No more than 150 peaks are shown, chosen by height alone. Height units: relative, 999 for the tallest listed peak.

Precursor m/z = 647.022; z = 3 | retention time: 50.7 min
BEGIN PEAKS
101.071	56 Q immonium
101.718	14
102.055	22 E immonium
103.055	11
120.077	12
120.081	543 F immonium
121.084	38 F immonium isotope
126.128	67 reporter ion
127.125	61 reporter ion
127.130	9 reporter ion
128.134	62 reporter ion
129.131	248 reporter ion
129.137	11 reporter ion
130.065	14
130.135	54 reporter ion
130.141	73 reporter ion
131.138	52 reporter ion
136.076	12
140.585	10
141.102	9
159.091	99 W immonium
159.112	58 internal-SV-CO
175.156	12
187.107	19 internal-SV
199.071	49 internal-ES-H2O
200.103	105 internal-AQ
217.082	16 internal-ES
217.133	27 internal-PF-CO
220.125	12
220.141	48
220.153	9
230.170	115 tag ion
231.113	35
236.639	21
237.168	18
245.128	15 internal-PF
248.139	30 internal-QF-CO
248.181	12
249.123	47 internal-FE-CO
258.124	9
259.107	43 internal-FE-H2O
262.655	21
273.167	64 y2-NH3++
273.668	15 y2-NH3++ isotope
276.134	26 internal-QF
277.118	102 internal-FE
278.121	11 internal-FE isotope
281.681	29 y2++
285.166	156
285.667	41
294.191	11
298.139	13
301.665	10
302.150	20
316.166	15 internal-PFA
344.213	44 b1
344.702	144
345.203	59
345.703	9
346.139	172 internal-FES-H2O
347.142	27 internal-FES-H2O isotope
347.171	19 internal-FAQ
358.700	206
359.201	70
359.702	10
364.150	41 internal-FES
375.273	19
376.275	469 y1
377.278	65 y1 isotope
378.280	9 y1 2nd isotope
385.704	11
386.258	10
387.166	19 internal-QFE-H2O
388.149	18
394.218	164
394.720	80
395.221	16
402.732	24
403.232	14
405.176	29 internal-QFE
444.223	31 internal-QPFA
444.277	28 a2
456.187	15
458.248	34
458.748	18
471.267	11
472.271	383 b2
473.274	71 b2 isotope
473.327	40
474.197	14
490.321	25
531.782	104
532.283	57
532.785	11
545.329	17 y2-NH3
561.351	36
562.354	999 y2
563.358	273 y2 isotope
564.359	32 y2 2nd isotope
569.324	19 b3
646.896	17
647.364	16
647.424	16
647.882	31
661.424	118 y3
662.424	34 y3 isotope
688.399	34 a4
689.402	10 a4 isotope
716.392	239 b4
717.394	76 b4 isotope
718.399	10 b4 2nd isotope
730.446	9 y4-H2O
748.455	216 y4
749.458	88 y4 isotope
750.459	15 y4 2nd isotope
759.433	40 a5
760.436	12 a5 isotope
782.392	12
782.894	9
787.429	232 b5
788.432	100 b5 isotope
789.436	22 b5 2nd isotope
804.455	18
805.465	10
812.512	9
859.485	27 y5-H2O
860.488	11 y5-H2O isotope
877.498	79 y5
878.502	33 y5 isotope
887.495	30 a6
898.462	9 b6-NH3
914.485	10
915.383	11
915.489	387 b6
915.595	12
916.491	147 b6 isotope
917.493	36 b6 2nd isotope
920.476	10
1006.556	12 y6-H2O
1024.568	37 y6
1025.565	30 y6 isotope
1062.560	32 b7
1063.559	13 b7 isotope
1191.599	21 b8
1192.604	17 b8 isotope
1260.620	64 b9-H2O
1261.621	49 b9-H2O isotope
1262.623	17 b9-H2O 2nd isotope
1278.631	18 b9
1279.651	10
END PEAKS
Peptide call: (tmt)-NQPFAQFESVWK(tmt) (0.99)
Mods: a TMT 6/10/11-plex tag on the N-terminus and a TMT 6/10/11-plex tag on K12 | Elemental formula: C86[13C]8H137N19[15N]2O23 | Theoretical neutral mass: 1938.0405 Da | Matched intensity: 79% | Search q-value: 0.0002 | Protein: Uncharacterized protein (DQK91_14095, A0A6P1ZE46) | Order taken from the database: none

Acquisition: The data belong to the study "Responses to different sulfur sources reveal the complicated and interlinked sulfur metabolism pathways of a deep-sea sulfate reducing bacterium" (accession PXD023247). The sample under study is from Oceanidesulfovibrio marinus. The sample: run type: fraction series; strain: CS1; material: cells. Proteolytic enzyme: trypsin. Spectra from Q Exactive Plus, fragmentation method HCD.